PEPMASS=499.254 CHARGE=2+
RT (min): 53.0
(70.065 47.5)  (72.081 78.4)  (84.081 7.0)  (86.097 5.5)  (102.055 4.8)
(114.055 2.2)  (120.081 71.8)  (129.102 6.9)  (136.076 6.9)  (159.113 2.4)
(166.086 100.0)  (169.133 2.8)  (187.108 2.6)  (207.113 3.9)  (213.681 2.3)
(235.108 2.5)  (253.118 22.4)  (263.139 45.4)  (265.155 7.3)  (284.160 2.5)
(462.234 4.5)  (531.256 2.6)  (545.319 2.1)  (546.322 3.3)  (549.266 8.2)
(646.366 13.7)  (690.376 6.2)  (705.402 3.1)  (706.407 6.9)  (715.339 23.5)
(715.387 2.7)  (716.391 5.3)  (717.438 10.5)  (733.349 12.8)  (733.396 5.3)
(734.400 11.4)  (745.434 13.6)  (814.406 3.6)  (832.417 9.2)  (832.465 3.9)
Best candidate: KAFDSPSVF
Probability: 0.99
Also possible: n/a
Chemical formula: C47H68N10O14 | Calculated monoisotopic mass: 996.4916 Da | Backbone bonds with an ion: 4 of 8 | From protein: Zinc finger protein 44 (ZNF44, P15621) | Protein's organism: Homo sapiens
Fragment matches:
m/z 166.09: y1+
m/z 265.16: y2+
m/z 462.23: b4+
m/z 549.27: b5+
m/z 733.35: b7+
m/z 832.42: b8+
m/z 531.26: b5-H2O+
m/z 715.34: b7-H2O+
m/z 814.41: b8-H2O+
m/z 159.11: int SV-CO
m/z 187.11: int SV
m/z 284.16: int PSV
m/z 70.07: immonium P
m/z 72.08: immonium V
m/z 84.08: immonium K-NH3
m/z 120.08: immonium F

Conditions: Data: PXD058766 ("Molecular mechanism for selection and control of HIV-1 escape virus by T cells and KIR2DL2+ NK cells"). The study's record names Homo sapiens and Human immunodeficiency virus 1. Note that the peptides were measured with no protease digestion. MS/MS acquired on Q Exactive HF.